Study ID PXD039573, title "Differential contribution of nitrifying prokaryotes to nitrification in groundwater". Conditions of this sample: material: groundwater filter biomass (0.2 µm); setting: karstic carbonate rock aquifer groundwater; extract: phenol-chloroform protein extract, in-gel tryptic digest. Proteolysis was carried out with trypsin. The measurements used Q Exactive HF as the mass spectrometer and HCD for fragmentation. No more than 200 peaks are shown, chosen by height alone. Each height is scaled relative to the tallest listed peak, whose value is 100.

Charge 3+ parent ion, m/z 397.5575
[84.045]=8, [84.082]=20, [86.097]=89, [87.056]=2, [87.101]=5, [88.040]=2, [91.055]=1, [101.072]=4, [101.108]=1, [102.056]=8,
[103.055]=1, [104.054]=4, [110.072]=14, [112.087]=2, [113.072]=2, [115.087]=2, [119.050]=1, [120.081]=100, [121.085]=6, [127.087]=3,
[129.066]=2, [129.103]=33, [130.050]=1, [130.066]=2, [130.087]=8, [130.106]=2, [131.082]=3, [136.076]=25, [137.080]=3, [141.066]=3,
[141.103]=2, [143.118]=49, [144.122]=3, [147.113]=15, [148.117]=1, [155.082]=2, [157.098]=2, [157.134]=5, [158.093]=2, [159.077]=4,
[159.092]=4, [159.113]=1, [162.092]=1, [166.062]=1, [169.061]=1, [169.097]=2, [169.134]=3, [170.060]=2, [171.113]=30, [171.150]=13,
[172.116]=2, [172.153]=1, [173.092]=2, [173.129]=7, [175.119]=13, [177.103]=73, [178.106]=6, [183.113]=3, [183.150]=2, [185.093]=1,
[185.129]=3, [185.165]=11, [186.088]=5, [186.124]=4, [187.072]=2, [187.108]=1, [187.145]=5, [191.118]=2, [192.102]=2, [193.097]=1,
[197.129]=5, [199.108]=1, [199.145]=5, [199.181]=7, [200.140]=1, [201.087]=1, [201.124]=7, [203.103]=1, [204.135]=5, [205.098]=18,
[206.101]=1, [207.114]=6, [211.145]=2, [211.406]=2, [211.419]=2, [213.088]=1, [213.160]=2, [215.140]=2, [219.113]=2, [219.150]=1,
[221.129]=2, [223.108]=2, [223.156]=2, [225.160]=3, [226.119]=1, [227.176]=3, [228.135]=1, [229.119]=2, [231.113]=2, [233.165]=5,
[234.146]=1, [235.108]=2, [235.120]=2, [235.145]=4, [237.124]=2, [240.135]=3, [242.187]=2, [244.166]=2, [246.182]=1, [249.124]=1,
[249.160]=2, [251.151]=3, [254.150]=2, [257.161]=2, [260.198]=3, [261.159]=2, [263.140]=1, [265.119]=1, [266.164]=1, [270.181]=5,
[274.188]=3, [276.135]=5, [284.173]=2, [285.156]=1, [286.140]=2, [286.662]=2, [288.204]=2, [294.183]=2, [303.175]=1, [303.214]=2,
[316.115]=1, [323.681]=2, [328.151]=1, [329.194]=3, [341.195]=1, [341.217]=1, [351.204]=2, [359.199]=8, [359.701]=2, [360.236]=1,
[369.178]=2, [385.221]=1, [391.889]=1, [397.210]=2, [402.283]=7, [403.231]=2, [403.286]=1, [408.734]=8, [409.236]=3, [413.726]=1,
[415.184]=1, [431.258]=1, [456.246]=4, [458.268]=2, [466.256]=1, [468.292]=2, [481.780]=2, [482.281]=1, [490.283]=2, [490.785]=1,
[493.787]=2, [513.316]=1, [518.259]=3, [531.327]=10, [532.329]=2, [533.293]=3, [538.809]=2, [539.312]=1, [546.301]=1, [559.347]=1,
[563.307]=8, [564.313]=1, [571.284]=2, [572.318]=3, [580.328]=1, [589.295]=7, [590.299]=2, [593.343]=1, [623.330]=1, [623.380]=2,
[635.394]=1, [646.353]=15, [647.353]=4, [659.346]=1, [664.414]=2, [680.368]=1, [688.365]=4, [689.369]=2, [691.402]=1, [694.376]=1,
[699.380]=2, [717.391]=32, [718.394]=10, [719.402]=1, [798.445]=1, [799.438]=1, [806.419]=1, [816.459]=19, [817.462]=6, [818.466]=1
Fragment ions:
84.045	imm E-H2O
84.082	imm K-NH3
88.040	imm D
101.108	imm K
102.056	imm E
112.087	imm R-NH3
120.081	imm F
121.085	imm F iso1
158.093	y1-NH3+
175.119	y1+
177.103	a2+
178.106	a2+ iso1
205.098	b2+
206.101	b2+ iso1
257.161	y4-H2O++
266.164	y4++
270.181	internal-AVV
276.135	b3+
286.140	internal-VAD
303.214	y2+
316.115	internal-ADE
323.681	y5++
341.217	internal-AVVA
359.199	y6++
359.701	y6++ iso1
402.283	y3+
403.286	y3+ iso1
408.734	y7++
409.236	y7++ iso1
415.184	internal-VADE
458.268	y8++
493.787	y9++
513.316	y4-H2O+
531.327	y4+
532.329	y4+ iso1
646.353	y5+
647.353	y5+ iso1
699.380	y6-H2O+
717.391	y6+
718.394	y6+ iso1
719.402	y6+ iso2
798.445	y7-H2O+
799.438	y7-NH3+
816.459	y7+
817.462	y7+ iso1
818.466	y7+ iso2
Candidate: GFAVVADEVKR (prob. 99%)
Mods: none; Elemental formula: C53H87N15O16; Calculated mass: 1189.6455 Da; Precursor error: +4.3 ppm; Matched intensity: 40%; Bond coverage: 9 of 10; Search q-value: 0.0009